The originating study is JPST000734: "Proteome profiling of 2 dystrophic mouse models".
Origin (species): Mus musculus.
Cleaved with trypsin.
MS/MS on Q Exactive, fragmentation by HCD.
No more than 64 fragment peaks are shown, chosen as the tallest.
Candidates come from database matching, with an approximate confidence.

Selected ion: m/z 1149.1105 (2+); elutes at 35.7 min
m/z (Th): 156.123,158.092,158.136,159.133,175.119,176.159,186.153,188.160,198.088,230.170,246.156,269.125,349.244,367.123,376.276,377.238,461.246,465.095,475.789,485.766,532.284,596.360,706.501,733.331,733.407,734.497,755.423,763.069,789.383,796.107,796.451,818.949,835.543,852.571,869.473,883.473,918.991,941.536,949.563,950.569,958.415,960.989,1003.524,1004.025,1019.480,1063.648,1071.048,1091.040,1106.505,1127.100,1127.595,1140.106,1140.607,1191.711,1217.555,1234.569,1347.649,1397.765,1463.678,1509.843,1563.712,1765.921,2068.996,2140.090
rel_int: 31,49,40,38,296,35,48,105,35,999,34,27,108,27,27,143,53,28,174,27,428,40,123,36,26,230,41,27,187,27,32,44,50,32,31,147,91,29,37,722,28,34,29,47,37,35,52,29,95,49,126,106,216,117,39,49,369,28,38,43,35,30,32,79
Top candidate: [TMT6plex]-FK[TMT6plex]TDLQSTEQEAGGTAR (0.99)
Modified residues: a TMT 6/10/11-plex tag on the N-terminus and a TMT 6/10/11-plex tag on K2
Elemental formula: C92[13C]8H163N25[15N]2O34
Calculated monoisotopic mass: 2296.2065 Da
Share of listed intensity explained: 75%
Protein match: Obscurin (Obscn, A2AAJ9)
Protein positions: 5015-5031
Neutral mass: 2296.206 Da
Order taken from the database: T8-E9, G13-T15
Fragment assignments:
158.092 → y1-17
175.119 → y1
230.170 → intact tag
246.156 → y2
349.244 → a1
377.238 → b1
461.246 → y5
532.284 → y6
706.501 → a2
734.497 → b2
789.383 → y8
818.949 → b10^2
835.543 → b3
883.473 → b11^2
918.991 → b12^2
950.569 → b4
960.989 → y16^2
1019.480 → y10
1063.648 → b5
1106.505 → y11
1140.106 → precursor-18^2
1140.607 → precursor-17^2
1191.711 → b6
1234.569 → y12
1347.649 → y13
1563.712 → y15
1765.921 → b11